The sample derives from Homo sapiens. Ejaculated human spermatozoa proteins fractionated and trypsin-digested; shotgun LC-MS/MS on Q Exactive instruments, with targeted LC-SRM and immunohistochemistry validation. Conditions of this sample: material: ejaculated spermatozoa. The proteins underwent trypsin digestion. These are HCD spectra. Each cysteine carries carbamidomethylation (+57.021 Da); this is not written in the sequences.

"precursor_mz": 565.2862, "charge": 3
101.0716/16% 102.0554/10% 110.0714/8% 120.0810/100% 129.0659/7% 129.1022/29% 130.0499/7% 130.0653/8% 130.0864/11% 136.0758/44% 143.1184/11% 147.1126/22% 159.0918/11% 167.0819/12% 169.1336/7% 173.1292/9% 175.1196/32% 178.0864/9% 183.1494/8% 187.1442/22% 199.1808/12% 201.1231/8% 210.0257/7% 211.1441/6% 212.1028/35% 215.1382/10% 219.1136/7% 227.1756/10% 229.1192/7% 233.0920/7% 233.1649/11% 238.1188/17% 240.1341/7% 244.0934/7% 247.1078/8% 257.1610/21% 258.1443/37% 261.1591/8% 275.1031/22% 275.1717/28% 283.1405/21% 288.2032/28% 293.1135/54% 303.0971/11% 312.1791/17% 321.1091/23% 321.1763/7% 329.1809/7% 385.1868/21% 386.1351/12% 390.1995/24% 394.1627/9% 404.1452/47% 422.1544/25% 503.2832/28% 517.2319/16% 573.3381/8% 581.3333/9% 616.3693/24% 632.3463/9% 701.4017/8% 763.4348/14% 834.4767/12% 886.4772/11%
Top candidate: [Acetyl]-DYTINPNAFLLDQK
Probability correct: 99%
Modified residues: acetylation on the N-terminus
Monoisotopic mass: 1692.8359 Da
Precursor error: +0.5 ppm
Backbone bonds with an ion: 9 of 13
Observed mass: 1692.837 Da
Stretches of unproven order: D1-Y2, I4-N7
Fragment assignments:
101.0716/16%[Q immonium] 102.0554/10%[?] 110.0714/8%[?] 120.0810/100%[F immonium] 129.0659/7%[?] 129.1022/29%[y1-H2O] 130.0499/7%[a1] 130.0653/8%[?] 130.0864/11%[y1-NH3] 136.0758/44%[Y immonium] 143.1184/11%[?] 147.1126/22%[y1] 159.0918/11%[?] 167.0819/12%[?] 169.1336/7%[?] 173.1292/9%[?] 175.1196/32%[?] 178.0864/9%[?] 183.1494/8%[?] 187.1442/22%[internal TI-CO] 199.1808/12%[internal LL-CO] 201.1231/8%[internal LD-CO] 210.0257/7%[?] 211.1441/6%[?] 212.1028/35%[internal NP] 215.1382/10%[internal TI] 219.1136/7%[internal AF] 227.1756/10%[internal LL] 229.1192/7%[internal LD] 233.0920/7%[?] 233.1649/11%[internal FL-CO] 238.1188/17%[?] 240.1341/7%[?] 244.0934/7%[internal DQ] 247.1078/8%[?] 257.1610/21%[y2-H2O] 258.1443/37%[y2-NH3] 261.1591/8%[internal FL] 275.1031/22%[?] 275.1717/28%[y2] 283.1405/21%[internal PNA] 288.2032/28%[?] 293.1135/54%[a2] 303.0971/11%[b2-H2O] 312.1791/17%[?] 321.1091/23%[b2] 321.1763/7%[?] 329.1809/7%[internal TIN] 385.1868/21%[?] 386.1351/12%[?] 390.1995/24%[y3] 394.1627/9%[a3] 404.1452/47%[b3-H2O] 422.1544/25%[b3] 503.2832/28%[y4] 517.2319/16%[b4-H2O] 573.3381/8%[?] 581.3333/9%[?] 616.3693/24%[y5] 632.3463/9%[?] 701.4017/8%[?] 763.4348/14%[y6] 834.4767/12%[y7] 886.4772/11%[?]